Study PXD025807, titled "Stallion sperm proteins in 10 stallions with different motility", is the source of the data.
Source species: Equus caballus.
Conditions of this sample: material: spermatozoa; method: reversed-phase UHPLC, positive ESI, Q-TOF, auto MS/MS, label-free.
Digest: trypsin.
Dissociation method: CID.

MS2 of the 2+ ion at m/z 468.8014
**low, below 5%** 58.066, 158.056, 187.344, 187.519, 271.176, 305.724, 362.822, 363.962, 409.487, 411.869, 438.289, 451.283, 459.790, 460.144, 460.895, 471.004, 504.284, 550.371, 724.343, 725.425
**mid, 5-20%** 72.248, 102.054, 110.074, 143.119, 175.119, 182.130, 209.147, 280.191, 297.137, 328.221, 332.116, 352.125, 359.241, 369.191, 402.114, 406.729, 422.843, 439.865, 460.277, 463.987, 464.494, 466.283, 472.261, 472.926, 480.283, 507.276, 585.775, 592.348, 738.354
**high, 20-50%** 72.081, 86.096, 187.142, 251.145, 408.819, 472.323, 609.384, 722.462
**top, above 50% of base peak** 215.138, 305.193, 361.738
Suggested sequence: TLLHLALR (confidence 0.98)
Precursor mass error: -3.6 ppm
Bonds covered: 5 of 7
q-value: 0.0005
Protein's organism: Equus caballus
Precursor neutral mass: 935.588 Da
Residues the ladder does not order: T1-L2, A6-L7
Annotated peaks: 361.74 y6 2+; 215.14 b2; 305.19 y5 2+; 187.14 a2; 86.10 Imm-L/I; 609.38 y5; 472.32 y4; 722.46 y6; 328.22 b3; 359.24 y3; 110.07 Imm-H; 592.35 y5-NH3; 175.12 y1; 271.18 y2-NH3; 459.79 precursor-H2O 2+